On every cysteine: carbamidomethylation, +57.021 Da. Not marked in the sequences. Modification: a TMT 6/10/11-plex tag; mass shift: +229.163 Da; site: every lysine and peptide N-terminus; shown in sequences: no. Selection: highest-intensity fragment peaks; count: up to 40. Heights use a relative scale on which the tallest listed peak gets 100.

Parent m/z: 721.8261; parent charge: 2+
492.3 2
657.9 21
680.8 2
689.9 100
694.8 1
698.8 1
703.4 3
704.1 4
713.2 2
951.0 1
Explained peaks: 703.4 [y6+] | 492.3 [b2+]
Candidate sequences:
  M(ox)DM(ox)TSPEQSR, tentative
Precursor neutral mass: 1441.638 Da

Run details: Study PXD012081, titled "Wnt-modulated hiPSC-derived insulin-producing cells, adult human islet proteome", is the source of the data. Derived from Homo sapiens. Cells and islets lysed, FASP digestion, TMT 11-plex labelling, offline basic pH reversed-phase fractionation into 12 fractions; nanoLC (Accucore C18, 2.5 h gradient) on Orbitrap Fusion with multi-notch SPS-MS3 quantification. Sample details: run type: fraction series; material: hiPSC-derived pancreatic endocrine cells and adult pancreatic islets (mixed in TMT pool); extract: basic pH reversed-phase peptide fraction. Digestion protease: trypsin. Acquired on Orbitrap Fusion with CID. Fragment m/z values are accurate only to about 0.5.